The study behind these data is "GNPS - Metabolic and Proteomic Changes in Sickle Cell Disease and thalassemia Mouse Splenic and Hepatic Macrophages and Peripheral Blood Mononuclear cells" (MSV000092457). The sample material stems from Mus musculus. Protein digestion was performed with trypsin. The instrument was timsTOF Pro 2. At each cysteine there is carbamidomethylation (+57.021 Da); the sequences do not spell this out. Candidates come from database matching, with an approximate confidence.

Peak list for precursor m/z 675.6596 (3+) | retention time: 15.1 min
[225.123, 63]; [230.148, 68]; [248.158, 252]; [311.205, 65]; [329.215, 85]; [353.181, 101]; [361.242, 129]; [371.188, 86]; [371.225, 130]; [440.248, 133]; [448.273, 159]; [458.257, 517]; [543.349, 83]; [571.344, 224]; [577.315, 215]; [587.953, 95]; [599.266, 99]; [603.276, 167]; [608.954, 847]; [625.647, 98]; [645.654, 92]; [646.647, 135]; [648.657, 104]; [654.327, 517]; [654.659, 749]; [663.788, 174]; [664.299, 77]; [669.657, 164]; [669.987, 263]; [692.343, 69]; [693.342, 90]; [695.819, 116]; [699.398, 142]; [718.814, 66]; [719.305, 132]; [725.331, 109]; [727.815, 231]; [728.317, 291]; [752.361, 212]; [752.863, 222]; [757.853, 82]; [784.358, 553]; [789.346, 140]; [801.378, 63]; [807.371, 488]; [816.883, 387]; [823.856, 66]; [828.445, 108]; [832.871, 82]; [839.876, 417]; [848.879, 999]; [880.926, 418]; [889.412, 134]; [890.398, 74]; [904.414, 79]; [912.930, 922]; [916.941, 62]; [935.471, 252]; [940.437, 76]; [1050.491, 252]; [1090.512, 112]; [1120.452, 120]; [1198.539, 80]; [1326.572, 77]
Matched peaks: y2 +TK = 248.158 | y3 +L = 361.242 | y4 +S = 448.273 | y5 +E = 577.315 | y6 +D = 692.343 | y7 +D = 807.371 | y8 +K = 935.471 | y9 +D = 1050.491 | y10++ +M(ox) = 599.266 | y11 +E = 1326.572 | y11++ = 663.788 | y12++ +Q = 727.815 | y13++ +L = 784.358 | y14++ +E = 848.879 | y15++ +K = 912.930 | y15+++ = 608.954 | y16+++ +L = 646.647 | b3 +SLK = 329.215 | b4 +E = 458.257 | b5 +L = 571.344 | b6 +Q = 699.398 | b7 +E = 828.445 | b9 +M(ox)D = 1090.512 | b13++ = 789.346 | b14++ +S = 832.871 | b15++ +L = 889.412 | y2-H2O = 230.148 | y12-CH4SO++ = 695.819 | y12-H2O++ = 718.814 | y12-NH3++ = 719.305 | y13-CH4SO++ = 752.361 | y14-CH4SO++ = 816.883 | y14-H2O++ = 839.876 | y15-CH4SO++ = 880.926 | y15-NH3++ = 904.414 | b3-H2O = 311.205 | b4-H2O = 440.248 | b14-H2O++ = 823.856 | a5 = 543.349 | prec-CH4SO+++ = 654.327 | prec-H2O+++ = 669.657 | prec-NH3+++ = 669.987 | internal-LKE = 371.225 | prec-CH4SO+++ isotope = 654.659 | y12++ isotope = 728.317 | y13-CH4SO++ isotope = 752.863
Sequence: SLKELQEM(ox)DKDDESLTK
Est. probability: 99%
Mass error: -2.5 ppm
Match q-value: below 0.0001
From protein: Rho GDP-dissociation inhibitor 2 (Arhgdib, Q61599)
Organism: Mus musculus
Measured neutral mass: 2023.957 Da
Order not fixed by the main ion series: T16-K17